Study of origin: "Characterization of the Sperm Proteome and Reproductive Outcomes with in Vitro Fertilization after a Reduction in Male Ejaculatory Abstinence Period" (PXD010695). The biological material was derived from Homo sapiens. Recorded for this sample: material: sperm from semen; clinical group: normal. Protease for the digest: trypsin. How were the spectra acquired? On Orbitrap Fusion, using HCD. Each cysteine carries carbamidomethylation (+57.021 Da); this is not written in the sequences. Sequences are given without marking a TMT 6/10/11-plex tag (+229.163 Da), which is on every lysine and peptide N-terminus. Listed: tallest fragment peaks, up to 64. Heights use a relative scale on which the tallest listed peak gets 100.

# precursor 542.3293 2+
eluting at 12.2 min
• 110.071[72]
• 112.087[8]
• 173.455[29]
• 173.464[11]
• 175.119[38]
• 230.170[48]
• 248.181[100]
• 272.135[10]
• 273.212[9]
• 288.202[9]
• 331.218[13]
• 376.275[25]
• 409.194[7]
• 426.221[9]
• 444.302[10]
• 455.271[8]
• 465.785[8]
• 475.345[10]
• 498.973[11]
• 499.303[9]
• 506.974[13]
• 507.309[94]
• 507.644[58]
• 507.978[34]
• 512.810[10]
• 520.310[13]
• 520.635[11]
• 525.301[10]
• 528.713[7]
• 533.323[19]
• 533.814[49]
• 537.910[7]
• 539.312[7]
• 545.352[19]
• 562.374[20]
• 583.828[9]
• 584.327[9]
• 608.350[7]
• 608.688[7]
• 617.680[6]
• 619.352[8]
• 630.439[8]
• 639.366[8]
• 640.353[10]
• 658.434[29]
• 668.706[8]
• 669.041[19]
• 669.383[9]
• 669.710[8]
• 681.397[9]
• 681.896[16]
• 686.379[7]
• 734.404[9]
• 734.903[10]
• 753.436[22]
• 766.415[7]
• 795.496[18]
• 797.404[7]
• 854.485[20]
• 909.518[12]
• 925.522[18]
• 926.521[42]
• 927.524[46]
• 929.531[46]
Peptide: TITIHNR
Estimated confidence: 0.99
Modified residues: only the fixed ones; Calculated mass: 1082.6399 Da; Explained intensity: 32%; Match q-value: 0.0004; Protein's organism: Homo sapiens; Residues the ladder does not order: none
Identified fragments:
| m/z | ion |
|---|---|
| 175.119 | y1 |
| 426.221 | y3 |
| 640.353 | y5 |
| 753.436 | y6 |
| 331.218 | b1 |
| 444.302 | b2 |
| 545.352 | b3 |
| 658.434 | b4 |
| 795.496 | b5 |
| 455.271 | b6++ |
| 272.135 | y2-NH3 |
| 409.194 | y3-NH3 |
| 630.439 | a4 |
| 533.323 | parent-H2O++ |
| 533.814 | parent-NH3++ |
| 110.071 | Imm-H |
| 112.087 | Imm-R-NH3 |
| 230.170 | whole tag |